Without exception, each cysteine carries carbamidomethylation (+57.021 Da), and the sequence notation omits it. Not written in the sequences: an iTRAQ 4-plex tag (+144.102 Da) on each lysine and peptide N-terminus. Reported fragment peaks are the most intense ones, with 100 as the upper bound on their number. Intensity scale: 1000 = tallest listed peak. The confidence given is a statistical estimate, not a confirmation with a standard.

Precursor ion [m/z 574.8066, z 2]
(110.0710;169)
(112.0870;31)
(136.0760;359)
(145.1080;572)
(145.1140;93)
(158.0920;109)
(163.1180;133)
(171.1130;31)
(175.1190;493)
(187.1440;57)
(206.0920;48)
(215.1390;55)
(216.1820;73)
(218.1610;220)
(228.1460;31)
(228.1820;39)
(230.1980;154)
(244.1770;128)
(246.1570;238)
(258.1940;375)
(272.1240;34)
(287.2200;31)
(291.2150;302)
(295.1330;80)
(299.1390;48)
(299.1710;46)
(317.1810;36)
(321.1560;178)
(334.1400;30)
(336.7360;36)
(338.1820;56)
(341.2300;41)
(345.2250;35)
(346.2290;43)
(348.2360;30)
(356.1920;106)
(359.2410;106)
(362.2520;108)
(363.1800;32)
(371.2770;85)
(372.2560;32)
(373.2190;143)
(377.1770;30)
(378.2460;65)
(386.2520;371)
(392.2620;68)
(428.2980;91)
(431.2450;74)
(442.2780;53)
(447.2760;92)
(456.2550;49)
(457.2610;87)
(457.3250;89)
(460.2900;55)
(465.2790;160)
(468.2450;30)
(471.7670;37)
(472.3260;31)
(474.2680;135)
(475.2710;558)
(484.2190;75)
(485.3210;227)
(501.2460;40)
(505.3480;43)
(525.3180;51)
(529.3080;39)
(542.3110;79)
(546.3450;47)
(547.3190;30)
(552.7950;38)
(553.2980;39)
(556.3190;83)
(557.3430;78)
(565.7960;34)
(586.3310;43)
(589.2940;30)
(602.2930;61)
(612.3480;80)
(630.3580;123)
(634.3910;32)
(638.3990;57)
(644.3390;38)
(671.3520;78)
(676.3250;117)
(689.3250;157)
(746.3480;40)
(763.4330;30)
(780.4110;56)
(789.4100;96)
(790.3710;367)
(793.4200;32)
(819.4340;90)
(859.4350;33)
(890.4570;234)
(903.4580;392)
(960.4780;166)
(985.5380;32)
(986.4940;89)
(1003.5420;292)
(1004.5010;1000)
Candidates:
- TITSTYYR (prob. 0.99)
Formula: C49[13C]3H81N12[15N]O16; Theoretical neutral mass: 1147.5995 Da; Cleavages seen: 7 of 7; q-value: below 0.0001; Source protein: Ras-related protein Rab-35 (Rab35, Q6PHN9); Position in protein: 72-79; Species: Mus musculus; Neutral mass: 1147.599 Da
Fragment annotation: imm R-NH3 = 112.0870 | imm Y = 136.0760 | tag ion = 145.1080 | y1-NH3 = 158.0920 | y1 = 175.1190 | a1 = 218.1610 | b1 = 246.1570 | y2-NH3 = 321.1560 | y2 = 338.1820 | b2-H2O = 341.2300 | b2 = 359.2410 | b3-H2O = 442.2780 | b3 = 460.2900 | y3-NH3 = 484.2190 | y3 = 501.2460 | b4-H2O = 529.3080 | b4 = 547.3190 | precursor-H2O²⁺ = 565.7960 | y4 = 602.2930 | b5-H2O = 630.3580 | y5 = 689.3250 | y6 = 790.3710 | b6-H2O = 793.4200 | y7 = 903.4580

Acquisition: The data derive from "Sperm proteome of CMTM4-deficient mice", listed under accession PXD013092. Derived from Mus musculus. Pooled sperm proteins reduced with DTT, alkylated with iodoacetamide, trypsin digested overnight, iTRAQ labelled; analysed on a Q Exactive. Sample conditions: material: sperm; itraq mix: Cmtm4 knockout and wild type. The peptides result from digestion with trypsin. Analysis was carried out on Q Exactive.